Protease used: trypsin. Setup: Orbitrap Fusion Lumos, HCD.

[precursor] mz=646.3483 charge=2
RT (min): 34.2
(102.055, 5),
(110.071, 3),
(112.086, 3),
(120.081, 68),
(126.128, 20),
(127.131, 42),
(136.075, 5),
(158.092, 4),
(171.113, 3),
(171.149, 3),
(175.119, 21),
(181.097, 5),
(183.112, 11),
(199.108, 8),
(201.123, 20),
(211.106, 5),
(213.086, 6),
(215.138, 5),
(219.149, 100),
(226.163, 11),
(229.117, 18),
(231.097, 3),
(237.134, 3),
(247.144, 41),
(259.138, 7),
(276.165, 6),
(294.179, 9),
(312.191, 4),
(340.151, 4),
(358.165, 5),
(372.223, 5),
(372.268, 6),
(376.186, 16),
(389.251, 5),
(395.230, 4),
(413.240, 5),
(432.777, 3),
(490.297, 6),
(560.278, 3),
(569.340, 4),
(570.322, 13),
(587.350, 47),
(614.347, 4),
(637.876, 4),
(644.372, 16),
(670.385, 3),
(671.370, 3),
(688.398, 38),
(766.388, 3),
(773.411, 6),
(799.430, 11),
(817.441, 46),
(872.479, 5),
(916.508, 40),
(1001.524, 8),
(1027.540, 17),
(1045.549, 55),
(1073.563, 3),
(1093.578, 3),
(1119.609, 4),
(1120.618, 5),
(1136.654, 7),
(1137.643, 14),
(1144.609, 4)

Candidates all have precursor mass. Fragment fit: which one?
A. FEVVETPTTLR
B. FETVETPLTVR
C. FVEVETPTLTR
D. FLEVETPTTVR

C, i.e. FVEVETPTLTR.

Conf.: 0.99
Peak annotations:
175.119  y1 +R
276.165  y2 +T
389.251  y3 +L
490.297  y4 +T
587.350  y5 +P
294.179  y5++
688.398  y6 +T
817.441  y7 +E
916.508  y8 +V
1045.549  y9 +E
1144.609  y10 +V
247.144  b2 +FV
376.186  b3 +E
158.092  y1-NH3
259.138  y2-NH3
372.223  y3-NH3
569.340  y5-H2O
570.322  y5-NH3
670.385  y6-H2O
671.370  y6-NH3
799.430  y7-H2O
1027.540  y9-H2O
219.149  a2
171.113  internal TP-CO
181.097  internal TP-H2O
199.108  internal TP
201.123  internal VE-CO
211.106  internal VE-H2O
213.086  internal ET-H2O
215.138  internal TL
229.117  internal VE
231.097  internal ET
312.191  internal PTL
413.240  internal TPTL
102.055  Imm-E
112.086  Imm-R-NH3
120.081  Imm-F